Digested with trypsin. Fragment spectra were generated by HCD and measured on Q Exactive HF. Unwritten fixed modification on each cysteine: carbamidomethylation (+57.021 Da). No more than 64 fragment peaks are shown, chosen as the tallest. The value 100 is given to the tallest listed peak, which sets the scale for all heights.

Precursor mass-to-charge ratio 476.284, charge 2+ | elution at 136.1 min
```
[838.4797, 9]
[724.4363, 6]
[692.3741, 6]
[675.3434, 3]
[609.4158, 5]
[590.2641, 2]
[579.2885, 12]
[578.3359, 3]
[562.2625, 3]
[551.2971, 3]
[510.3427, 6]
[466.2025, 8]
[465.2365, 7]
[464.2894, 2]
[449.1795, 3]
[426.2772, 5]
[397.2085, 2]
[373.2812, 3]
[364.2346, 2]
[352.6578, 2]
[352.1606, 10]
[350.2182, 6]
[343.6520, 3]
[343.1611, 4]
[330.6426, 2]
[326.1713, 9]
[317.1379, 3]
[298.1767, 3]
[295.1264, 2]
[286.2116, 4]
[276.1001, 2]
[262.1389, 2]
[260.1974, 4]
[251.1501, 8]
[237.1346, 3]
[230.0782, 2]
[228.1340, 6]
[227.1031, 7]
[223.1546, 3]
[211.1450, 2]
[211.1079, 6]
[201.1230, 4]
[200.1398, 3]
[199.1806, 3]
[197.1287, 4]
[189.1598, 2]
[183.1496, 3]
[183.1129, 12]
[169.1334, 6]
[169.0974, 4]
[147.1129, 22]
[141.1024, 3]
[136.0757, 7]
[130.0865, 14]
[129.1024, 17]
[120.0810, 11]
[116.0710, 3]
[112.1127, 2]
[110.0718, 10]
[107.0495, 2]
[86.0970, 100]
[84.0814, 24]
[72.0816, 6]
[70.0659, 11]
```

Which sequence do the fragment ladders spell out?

Charge 2+ and m/z 476.284 put the neutral mass of the precursor at 950.553 Da.

Here is the y series, read from the C-terminus and starting from water plus a proton (19.018):
y1 147.1129: +128.0951 = K
y2 260.1974: +113.0845 = L/I
y3 373.2812: +113.0838 = L/I
y4 510.3427: +137.0615 = H
y6 724.4363: +214.0936 = a gap that fits D + V (order open)
y7 838.4797: +114.0434 = N
What remains between the final y ion and the whole peptide (MH+)? 113.08 = L/I

b series, N-terminal residue first, counted from a proton (1.007):
b2 228.1340: +227.1267 = a gap that fits A + R, or L/I + N, or Q + V (order open)
b3 343.1611: +115.0271 = D
b5 579.2885: +236.1274 = a gap that fits H + V (order open)
b6 692.3741: +113.0856 = L/I
Taking water and the last b ion from MH+ leaves 241.18 = a gap that fits K + L/I (order open)

Joining the ladders at b 343.1611 and y 510.3427: 99.06 = V

It matches LNDVHLIK, which is 950.555 Da by calculation. The ladders do not distinguish L from I.

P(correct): 99%
Explained peaks:
m/z 72.0816: imm. V
m/z 84.0814: imm. K-NH3
m/z 86.0970: imm. L/I
m/z 110.0718: imm. H
m/z 129.1024: y(1)-H2O
m/z 130.0865: y(1)-NH3
m/z 147.1129: y(1)
m/z 200.1398: a(2)
m/z 211.1079: b(2)-NH3
m/z 223.1546: internal HL-CO
m/z 228.1340: b(2)
m/z 230.0782: internal ND
m/z 237.1346: internal VH
m/z 251.1501: internal HL
m/z 260.1974: y(2)
m/z 343.1611: b(3)
m/z 350.2182: internal VHL
m/z 352.1606: internal DVH
m/z 364.2346: internal HLI
m/z 373.2812: y(3)
m/z 466.2025: internal NDVH
m/z 510.3427: y(4)
m/z 551.2971: a(5)
m/z 562.2625: b(5)-NH3
m/z 579.2885: b(5)
m/z 675.3434: b(6)-NH3
m/z 692.3741: b(6)
m/z 724.4363: y(6)
m/z 838.4797: y(7)